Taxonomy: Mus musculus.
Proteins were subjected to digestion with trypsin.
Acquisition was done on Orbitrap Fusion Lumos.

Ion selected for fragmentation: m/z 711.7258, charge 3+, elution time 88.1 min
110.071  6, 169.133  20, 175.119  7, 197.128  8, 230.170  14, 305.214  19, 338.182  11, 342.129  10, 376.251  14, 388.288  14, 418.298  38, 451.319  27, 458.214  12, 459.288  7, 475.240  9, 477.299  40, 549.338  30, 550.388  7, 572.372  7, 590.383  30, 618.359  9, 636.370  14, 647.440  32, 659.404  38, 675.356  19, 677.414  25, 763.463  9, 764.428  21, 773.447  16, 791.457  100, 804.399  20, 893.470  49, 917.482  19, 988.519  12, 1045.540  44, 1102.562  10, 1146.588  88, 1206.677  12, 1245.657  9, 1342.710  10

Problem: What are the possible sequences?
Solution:
1) (+304.21)-ATISNPVTGALETVHYR - very strong

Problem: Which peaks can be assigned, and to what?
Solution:
imm. H	110.071
int PV-CO	169.133
y1+	175.119
int PV	197.128
tag ion	305.214
y2+	338.182
b1+	376.251
y3-NH3+	458.214
b2-H2O+	459.288
y3+	475.240
b2+	477.299
b3-H2O+	572.372
b3+	590.383
b4-H2O+	659.404
y5+	675.356
b4+	677.414
a5+	763.463
b5-H2O+	773.447
b5+	791.457
y6+	804.399
y7+	917.482
y8+	988.519
y9+	1045.540
y10+	1146.588
y11+	1245.657
y12+	1342.710

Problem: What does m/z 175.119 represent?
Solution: m/z 175.119 = y1+; the last residue (R), charge 1+.

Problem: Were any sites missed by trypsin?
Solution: No, none.

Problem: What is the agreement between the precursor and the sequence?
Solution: The calculated m/z comes out at 711.7256, for an error of +0.2 ppm.

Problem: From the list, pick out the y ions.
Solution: y1, y2, y3, y5, y6, y7, y8, y9, y10, y11 and y12.